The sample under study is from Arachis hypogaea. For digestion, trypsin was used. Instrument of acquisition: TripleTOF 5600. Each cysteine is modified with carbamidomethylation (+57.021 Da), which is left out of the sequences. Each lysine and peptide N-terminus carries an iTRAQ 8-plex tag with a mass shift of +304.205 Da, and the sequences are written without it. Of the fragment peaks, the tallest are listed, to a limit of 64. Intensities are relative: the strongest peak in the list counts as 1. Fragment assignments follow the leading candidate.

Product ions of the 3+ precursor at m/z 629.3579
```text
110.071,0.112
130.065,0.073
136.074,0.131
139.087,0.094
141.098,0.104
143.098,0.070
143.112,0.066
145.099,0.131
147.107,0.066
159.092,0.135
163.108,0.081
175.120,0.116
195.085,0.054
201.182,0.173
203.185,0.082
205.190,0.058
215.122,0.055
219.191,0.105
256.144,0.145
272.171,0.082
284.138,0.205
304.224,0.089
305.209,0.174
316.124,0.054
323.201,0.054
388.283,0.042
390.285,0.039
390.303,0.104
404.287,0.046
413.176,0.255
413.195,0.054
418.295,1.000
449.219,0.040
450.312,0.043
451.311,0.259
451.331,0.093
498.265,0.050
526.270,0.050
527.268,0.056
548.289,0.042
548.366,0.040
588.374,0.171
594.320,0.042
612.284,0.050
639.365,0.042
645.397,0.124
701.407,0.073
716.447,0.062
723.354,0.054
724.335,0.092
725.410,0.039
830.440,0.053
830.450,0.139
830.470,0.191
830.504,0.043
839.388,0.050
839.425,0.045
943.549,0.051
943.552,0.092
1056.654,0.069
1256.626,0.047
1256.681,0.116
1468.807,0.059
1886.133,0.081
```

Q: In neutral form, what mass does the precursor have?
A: (m/z − 1.00728) × 3 = 1885.052 Da.

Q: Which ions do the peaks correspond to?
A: y1 451.31; y2 588.37; y3 645.40; y3++ 323.20; y4 716.45; y10 1468.81; b1 418.30; b4 830.47; b5 943.55; b6 1056.65; a1 390.30; PWE internal 413.18; PWEI internal 526.27; imm. H 110.07; imm. W 159.09; tag ion 305.21

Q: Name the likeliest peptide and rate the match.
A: IPWEILNAGHK (confidence 99%)

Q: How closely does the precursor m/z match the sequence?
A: The m/z calculates to 629.3751, so the error is -27.4 ppm.